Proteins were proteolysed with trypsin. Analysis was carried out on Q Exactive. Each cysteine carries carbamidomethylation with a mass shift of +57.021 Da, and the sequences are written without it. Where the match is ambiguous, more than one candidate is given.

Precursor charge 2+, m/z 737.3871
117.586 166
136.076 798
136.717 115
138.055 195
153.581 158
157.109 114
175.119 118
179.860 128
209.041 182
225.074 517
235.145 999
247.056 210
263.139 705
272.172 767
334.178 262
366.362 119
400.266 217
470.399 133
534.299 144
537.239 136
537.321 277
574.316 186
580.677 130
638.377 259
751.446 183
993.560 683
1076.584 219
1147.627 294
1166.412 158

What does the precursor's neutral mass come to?
(m/z − 1.00728) × 2 = 1472.760 Da.

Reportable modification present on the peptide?
Yes (oxidation on M4).

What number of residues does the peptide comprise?
Residues: 13.

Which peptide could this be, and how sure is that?
YVAM[Oxidation]GGQITHKPR
Match confidence: 99%

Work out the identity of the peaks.
y(1) = 175.12, y(2) = 272.17, y(3) = 400.27, y(4) = 537.32, y(5) = 638.38, y(6) = 751.45, y(9) = 993.56, b(2) = 263.14, b(3) = 334.18, y(1)-H2O = 157.11, y(11)-CH4SO = 1147.63, a(2) = 235.15, imm Y = 136.08

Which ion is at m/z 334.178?
Assignment for m/z 334.178: b(3), i.e. the first 3 residues (YVA), charge 1+.

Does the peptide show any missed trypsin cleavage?
No missed sites.

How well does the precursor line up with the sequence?
The theoretical value, m/z 737.3852, yields a relative error of +2.6 ppm.

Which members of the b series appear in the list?
b2 and b3.